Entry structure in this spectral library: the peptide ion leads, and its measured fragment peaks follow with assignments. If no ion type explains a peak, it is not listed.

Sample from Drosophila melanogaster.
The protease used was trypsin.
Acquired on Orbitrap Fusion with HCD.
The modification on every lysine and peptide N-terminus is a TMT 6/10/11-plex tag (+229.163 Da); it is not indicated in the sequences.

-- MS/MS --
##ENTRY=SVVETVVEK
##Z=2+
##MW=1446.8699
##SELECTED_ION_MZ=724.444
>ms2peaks
[230.17, 100] [cleaved tag]
[289.21, 11] [a1]
[312.16, 3] [internal-VET-H2O]
[317.20, 39] [b1]
[330.17, 3] [internal-VET]
[376.28, 53] [y1]
[388.28, 22] [a2]
[398.26, 4] [b2-H2O]
[416.27, 42] [b2]
[429.23, 3] [internal-VVET]
[487.31, 4] [y2-H2O]
[487.34, 6] [a3]
[505.32, 30] [y2]
[515.34, 29] [b3]
[604.39, 32] [y3]
[616.39, 6] [a4]
[644.38, 37] [b4]
[703.46, 16] [y4]
[715.44, 15] [parent-H2O++]
[717.43, 5] [a5]
[727.42, 9] [b5-H2O]
[745.43, 38] [b5]
[804.50, 22] [y5]
[816.50, 7] [a6]
[826.49, 12] [b6-H2O]
[844.50, 30] [b6]
[915.53, 3] [y6-H2O]
[933.55, 23] [y6]
[943.57, 21] [b7]
[1032.61, 19] [y7]
[1072.61, 13] [b8]
[1131.68, 8] [y8]
ID confidence: 99%

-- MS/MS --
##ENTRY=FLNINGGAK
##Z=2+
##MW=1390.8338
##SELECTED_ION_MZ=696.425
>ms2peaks
[200.14, 2] [internal-LN-CO]
[228.13, 4] [internal-LN]
[230.17, 100] [cleaved tag]
[349.24, 29] [a1]
[376.28, 28] [y1]
[377.24, 64] [b1]
[447.31, 10] [y2]
[462.33, 11] [a2]
[490.32, 34] [b2]
[504.34, 13] [y3]
[561.36, 34] [y4]
[576.37, 9] [a3]
[604.37, 63] [b3]
[658.37, 8] [y5-NH3]
[675.40, 50] [y5]
[687.42, 4] [parent-H2O++]
[687.91, 27] [parent-NH3++]
[689.46, 15] [a4]
[717.45, 21] [b4]
[788.48, 19] [y6]
[803.50, 3] [a5]
[831.50, 16] [b5]
[885.50, 5] [y7-NH3]
[888.52, 7] [b6]
[902.53, 28] [y7]
[945.54, 8] [b7]
[988.58, 3] [a8]
[998.59, 3] [y8-NH3]
[1015.61, 20] [y8]
[1016.57, 5] [b8]
ID confidence: 99%